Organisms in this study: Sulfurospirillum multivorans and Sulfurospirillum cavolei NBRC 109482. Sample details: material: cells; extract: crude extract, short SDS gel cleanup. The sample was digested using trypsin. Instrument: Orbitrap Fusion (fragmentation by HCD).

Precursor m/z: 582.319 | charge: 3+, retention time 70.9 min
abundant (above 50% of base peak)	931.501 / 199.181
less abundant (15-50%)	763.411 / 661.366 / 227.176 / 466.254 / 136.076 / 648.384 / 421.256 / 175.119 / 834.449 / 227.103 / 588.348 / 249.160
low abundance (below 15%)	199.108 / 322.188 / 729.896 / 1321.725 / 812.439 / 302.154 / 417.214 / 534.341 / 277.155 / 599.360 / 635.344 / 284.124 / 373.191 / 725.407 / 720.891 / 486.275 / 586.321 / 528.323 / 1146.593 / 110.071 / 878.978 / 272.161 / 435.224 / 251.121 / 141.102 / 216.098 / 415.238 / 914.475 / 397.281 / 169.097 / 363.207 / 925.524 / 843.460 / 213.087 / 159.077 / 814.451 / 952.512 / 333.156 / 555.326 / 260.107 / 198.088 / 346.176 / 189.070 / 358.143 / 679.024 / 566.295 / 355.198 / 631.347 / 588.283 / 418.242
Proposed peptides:
1. LILGMASQPADNLVFR: confident, 99%
Modified residues: none; Formula: C78H129N21O22S; Explained intensity: 60%; Bonds covered: 12 of 15; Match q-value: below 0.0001; From protein: DUF3373 domain-containing protein (SMUL_3260, A0AA86ARK4); Position in protein: 98-113; Observed mass: 1743.935 Da; Residues whose order the peaks leave open: L3-G4, S7-Q8
Assigned peaks: 175.119 (y1), 322.188 (y2), 421.256 (y3), 534.341 (y4), 648.384 (y5), 763.411 (y6), 834.449 (y7), 931.501 (y8), 466.254 (y8(2+)), 1146.593 (y10), 227.176 (b2), 397.281 (b4), 528.323 (b5), 599.360 (b6), 814.451 (b8), 914.475 (y8-NH3), 199.181 (a2), 141.102 (PA-CO internal), 159.077 (AS internal), 169.097 (PA internal), 189.070 (GM internal), 198.088 (SQ-H2O internal), 216.098 (SQ internal), 260.107 (GMA internal), 284.124 (PAD internal), 302.154 (LGM internal), 373.191 (LGMA internal), 415.238 (ILGM internal)